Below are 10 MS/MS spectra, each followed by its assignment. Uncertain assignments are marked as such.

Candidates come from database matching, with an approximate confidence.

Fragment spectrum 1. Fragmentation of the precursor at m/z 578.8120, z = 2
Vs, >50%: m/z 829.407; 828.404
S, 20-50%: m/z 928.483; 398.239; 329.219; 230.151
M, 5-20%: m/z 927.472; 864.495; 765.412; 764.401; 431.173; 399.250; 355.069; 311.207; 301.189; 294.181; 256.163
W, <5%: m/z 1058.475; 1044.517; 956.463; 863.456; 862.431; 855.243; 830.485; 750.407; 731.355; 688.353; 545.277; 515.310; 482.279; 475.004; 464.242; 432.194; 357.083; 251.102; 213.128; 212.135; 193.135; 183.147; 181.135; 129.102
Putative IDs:
  TKVPWM(+15.99)PPGK	99%
Share of listed intensity explained: 44%
Cleavages seen: 6 of 9
Precursor neutral mass: 1155.609 Da
Order not fixed by the main ion series: T1-K2, P8-K10
Peak assignments: 301.189: y3; 398.239: y4; 545.277: y5; 731.355: y6; 828.404: y7; 927.472: y8; 464.242: y8++; 230.151: b2; 329.219: b3; 129.102: y1-H2O; 311.207: b3-H2O; 431.173: internal-PWM(+15.99)

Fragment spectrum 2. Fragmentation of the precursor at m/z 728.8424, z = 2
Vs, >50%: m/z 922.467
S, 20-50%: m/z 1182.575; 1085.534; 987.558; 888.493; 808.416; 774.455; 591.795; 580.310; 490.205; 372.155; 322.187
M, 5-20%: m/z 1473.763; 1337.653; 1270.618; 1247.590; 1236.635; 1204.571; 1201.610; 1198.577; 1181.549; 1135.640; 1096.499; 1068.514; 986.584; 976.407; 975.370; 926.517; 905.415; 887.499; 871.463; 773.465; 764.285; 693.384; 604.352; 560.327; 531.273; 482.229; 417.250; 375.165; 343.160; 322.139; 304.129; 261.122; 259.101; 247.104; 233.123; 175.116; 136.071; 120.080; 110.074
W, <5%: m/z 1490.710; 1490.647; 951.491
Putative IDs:
  (-17.03)-QYPYNDLYLER	99%
Share of listed intensity explained: 48%
Cleavages seen: 8 of 10
Precursor neutral mass: 1455.670 Da
Order not fixed by the main ion series: Q1-Y2, L9-E10
Peak assignments: 175.116: y1; 417.250: y3; 580.310: y4; 693.384: y5; 808.416: y6; 922.467: y7; 1085.534: y8; 1182.575: y9; 591.795: y9++; 372.155: b3; 764.285: b6; 1068.514: y8-NH3; 247.104: a2; 261.122: internal-YP; 343.160: internal-NDL; 375.165: internal-PYN

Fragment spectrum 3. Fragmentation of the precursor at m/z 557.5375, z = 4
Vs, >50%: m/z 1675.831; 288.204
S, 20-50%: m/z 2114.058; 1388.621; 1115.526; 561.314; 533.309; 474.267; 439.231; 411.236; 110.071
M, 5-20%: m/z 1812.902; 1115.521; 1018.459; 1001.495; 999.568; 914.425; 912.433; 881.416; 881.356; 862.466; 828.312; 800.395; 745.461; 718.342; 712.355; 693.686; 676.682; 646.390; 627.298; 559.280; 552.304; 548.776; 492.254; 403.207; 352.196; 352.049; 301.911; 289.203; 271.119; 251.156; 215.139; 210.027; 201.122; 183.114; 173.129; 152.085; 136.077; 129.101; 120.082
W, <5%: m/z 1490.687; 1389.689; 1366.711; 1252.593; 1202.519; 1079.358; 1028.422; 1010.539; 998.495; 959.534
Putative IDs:
  LSTLHPIVNHPHYEDADLR	99%
Share of listed intensity explained: 50%
Cleavages seen: 11 of 18
Precursor neutral mass: 2226.121 Da
Order not fixed by the main ion series: T3-L4, P6-N9, E14-D15, A16-D17, L18-R19
Peak assignments: 288.204: y2; 474.267: y4; 718.342: y6; 881.416: y7; 1018.459: y8; 1115.521: y9; 1252.593: y10; 1675.831: y14; 559.280: y14+++; 1812.902: y15; 2114.058: y18; 201.122: b2; 552.304: b5; 183.114: b2-H2O; 173.129: a2; 215.139: internal-TL; 439.231: internal-STLH; 110.071: immonium H; 136.077: immonium Y

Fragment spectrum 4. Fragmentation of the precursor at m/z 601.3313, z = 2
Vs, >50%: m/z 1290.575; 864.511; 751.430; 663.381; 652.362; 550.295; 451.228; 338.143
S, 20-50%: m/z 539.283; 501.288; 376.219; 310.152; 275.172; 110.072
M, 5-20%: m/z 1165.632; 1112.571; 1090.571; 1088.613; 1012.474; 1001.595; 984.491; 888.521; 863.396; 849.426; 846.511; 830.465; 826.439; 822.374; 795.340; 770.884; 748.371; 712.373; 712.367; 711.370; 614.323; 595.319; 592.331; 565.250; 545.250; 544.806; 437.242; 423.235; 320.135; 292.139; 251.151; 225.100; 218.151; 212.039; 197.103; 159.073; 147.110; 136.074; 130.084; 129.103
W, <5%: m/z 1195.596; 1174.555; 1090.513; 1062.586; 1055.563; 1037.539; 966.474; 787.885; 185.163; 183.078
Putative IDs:
  (+42.01)-ASHLVLYTGAK	99%
Share of listed intensity explained: 73%
Cleavages seen: 10 of 10
Precursor neutral mass: 1200.648 Da
Order not fixed by the main ion series: none
Peak assignments: 147.110: y1; 218.151: y2; 275.172: y3; 376.219: y4; 539.283: y5; 652.362: y6; 751.430: y7; 864.511: y8; 1001.595: y9; 501.288: y9++; 1088.613: y10; 544.806: y10++; 338.143: b3; 451.228: b4; 550.295: b5; 663.381: b6; 826.439: b7; 1055.563: b10; 129.103: y1-H2O; 846.511: y8-H2O; 183.078: b2-H2O; 320.135: b3-H2O; 1037.539: b10-H2O; 310.152: a3; 423.235: a4; 592.331: precursor-H2O++; 251.151: internal-HL; 110.072: immonium H; 136.074: immonium Y

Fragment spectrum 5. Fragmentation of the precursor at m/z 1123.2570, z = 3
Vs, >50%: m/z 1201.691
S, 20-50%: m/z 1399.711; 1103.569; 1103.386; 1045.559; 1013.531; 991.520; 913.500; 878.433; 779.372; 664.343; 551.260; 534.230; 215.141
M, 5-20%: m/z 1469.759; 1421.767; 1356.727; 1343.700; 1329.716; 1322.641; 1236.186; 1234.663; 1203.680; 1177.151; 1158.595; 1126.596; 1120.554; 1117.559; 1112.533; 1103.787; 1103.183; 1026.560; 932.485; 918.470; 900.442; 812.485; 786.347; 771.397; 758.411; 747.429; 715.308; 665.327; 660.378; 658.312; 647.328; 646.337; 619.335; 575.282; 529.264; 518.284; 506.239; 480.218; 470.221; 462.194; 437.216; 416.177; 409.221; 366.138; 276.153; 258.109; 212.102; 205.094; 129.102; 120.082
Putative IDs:
  DKGDLELEIIVLNDRVTDLVNQQQTLEEK	90%
Share of listed intensity explained: 18%
Cleavages seen: 12 of 28
Precursor neutral mass: 3366.749 Da
Order not fixed by the main ion series: D1-D4, V11-D18, L19-V20, N21-Q24, L26-E27, E28-K29
Peak assignments: 276.153: y2; 518.284: y4; 619.335: y5; 1117.559: y9; 1329.716: y11; 1234.663: y21++; 416.177: b4; 529.264: b5; 658.312: b6; 771.397: b7; 900.442: b8; 1013.531: b9; 1126.596: b10; 129.102: y1-H2O

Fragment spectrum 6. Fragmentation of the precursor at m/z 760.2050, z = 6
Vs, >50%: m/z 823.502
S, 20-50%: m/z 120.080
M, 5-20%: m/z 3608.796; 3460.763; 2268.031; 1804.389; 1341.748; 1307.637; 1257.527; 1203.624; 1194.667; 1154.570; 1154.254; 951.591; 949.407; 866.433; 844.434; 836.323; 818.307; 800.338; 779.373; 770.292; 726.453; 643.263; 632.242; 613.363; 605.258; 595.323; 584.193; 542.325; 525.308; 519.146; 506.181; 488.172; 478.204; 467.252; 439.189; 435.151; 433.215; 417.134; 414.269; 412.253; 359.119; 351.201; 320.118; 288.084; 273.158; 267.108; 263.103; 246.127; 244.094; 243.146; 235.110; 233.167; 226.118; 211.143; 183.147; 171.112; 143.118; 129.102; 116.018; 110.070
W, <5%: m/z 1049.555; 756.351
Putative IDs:
  VAFDGDAC(+57.02)LFSDESDHVTKEHVFQHETLFENKPLAQGPLK	90%
Share of listed intensity explained: 66%
Cleavages seen: 14 of 39
Precursor neutral mass: 4555.186 Da
Order not fixed by the main ion series: V1-A2, F3-D4, G5-D6, A7-C8, S11-L28, E30-N31, G37-K40
Peak assignments: 414.269: y4; 542.325: y5; 613.363: y6; 726.453: y7; 823.502: y8; 412.253: y8++; 951.591: y9; 1194.667: y11; 1341.748: y12; 3460.763: y30; 1154.254: y30+++; 1804.389: y31++; 171.112: b2; 433.215: b4; 605.258: b6; 836.323: b8; 949.407: b9; 129.102: y1-H2O; 525.308: y5-NH3; 818.307: b8-H2O; 143.118: a2; 183.147: internal-PL-CO; 211.143: internal-PL; 243.146: internal-NK; 244.094: internal-EN; 263.103: internal-FD; 267.108: internal-EH; 288.084: internal-DGD; 359.119: internal-DGDA; 435.151: internal-FDGD; 439.189: internal-SDHV; 110.070: immonium H; 120.080: immonium F

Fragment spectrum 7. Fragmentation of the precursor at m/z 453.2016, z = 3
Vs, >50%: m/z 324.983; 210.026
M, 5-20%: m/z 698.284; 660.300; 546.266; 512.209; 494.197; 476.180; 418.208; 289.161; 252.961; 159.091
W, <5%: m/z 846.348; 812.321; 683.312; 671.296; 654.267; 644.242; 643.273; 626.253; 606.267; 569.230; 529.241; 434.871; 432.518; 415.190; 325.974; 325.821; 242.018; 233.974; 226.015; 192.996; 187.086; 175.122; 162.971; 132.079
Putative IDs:
  HGESTWNQENR	99%
Share of listed intensity explained: 29%
Cleavages seen: 6 of 10
Precursor neutral mass: 1356.583 Da
Order not fixed by the main ion series: H1-T5
Peak assignments: 175.122: y1; 289.161: y2; 418.208: y3; 546.266: y4; 660.300: y5; 512.209: b5; 698.284: b6; 812.321: b7; 529.241: y4-NH3; 643.273: y5-NH3; 415.190: y6-NH3++; 494.197: b5-H2O; 159.091: immonium W

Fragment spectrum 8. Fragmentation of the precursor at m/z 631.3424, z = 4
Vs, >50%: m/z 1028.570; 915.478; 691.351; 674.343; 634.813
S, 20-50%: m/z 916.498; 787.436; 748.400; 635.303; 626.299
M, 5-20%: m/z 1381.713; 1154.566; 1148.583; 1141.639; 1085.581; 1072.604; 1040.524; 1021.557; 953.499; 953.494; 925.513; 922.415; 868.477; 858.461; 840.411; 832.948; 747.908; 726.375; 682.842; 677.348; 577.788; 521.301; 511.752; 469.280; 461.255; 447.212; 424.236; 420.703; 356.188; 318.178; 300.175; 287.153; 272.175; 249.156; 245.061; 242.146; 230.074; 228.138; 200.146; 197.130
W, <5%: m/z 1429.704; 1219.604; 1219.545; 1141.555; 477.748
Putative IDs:
  FRGHLDNISNNLLIGAINIENGK	99%
Share of listed intensity explained: 72%
Cleavages seen: 14 of 22
From protein: Aconitate hydratase, mitochondrial (ACO2, A0A0B8RTA5)
Precursor neutral mass: 2521.340 Da
Order not fixed by the main ion series: F1-D6, N18-I19, N21-K23
Peak assignments: 318.178: y3; 447.212: y4; 674.343: y6; 787.436: y7; 858.461: y8; 915.478: y9; 1028.570: y10; 1141.639: y11; 726.375: b6; 840.411: b7; 420.703: b7++; 953.494: b8; 1040.524: b9; 1154.566: b10; 577.788: b10++; 634.813: b11++; 1381.713: b12; 691.351: b12++; 747.908: b13++; 832.948: b15++; 868.477: b16++; 287.153: b2-NH3; 511.752: b9-H2O++; 626.299: b11-NH3++; 682.842: b12-NH3++; 916.498: b17-NH3++; 230.074: internal-DN

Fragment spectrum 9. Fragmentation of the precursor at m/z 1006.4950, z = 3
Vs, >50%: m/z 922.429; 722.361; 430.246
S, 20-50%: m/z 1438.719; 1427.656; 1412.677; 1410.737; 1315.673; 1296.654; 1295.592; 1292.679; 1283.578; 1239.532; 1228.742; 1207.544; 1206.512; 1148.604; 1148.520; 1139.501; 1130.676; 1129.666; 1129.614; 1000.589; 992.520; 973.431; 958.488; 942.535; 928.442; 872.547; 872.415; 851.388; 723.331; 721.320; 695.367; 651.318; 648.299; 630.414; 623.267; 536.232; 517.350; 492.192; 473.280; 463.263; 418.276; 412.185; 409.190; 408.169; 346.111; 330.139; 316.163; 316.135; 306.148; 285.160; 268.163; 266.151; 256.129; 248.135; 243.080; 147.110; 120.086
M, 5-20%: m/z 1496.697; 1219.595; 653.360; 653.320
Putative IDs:
  (-17.03)-QFAAIHAEAPEFMEM(+15.99)SVEQEILVTGIK	50%
  (-17.03)-QFAAIHAEAPEFM(+15.99)EMSVEQEILVTGIK	35%
These differ only in where the modification sits.
Precursor neutral mass: 3016.463 Da
Peak assignments (best match): 147.110: y1; 630.414: y6; 872.547: y8; 1000.589: y9; 1129.614: y10; 330.139: b3; 651.318: b6; 722.361: b7; 851.388: b8; 922.429: b9; 1148.520: b11; 1295.592: b12; 648.299: b12++; 1427.656: b26-NH3++

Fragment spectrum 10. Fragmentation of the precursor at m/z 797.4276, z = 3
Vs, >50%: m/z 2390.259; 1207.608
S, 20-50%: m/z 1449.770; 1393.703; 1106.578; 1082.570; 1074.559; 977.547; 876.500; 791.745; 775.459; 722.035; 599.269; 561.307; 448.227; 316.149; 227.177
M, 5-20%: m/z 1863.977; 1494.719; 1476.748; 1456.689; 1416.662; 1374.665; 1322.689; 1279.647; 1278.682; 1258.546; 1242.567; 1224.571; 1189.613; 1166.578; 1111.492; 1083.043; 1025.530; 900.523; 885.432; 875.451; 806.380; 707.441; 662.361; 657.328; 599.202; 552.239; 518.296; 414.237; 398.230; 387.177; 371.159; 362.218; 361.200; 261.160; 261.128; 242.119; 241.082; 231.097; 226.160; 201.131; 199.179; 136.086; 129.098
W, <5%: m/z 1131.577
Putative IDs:
  LINSVNHYGLLIDRFC(+57.02)LTGGK	90%
Share of listed intensity explained: 18%
Cleavages seen: 7 of 20
Precursor neutral mass: 2389.261 Da
Order not fixed by the main ion series: S4-V5, H7-Y8, G9-L11, I12-T18, G19-K21
Peak assignments: 261.160: y3; 1166.578: y10; 1449.770: y13; 875.451: y15++; 1863.977: y16; 1025.530: y18++; 1082.570: y19++; 722.035: y19+++; 227.177: b2; 199.179: a2; 791.745: precursor-NH3+++

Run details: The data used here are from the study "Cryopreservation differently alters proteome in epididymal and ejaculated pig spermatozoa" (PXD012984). This sample is of Sus scrofa domesticus origin. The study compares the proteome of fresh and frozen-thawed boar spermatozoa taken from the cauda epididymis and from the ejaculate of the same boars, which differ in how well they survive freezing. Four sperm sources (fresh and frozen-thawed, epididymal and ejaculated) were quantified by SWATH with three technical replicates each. Experimental condition: material: spermatozoa. Protein cleavage by trypsin. Note that the instrument was TripleTOF 5600.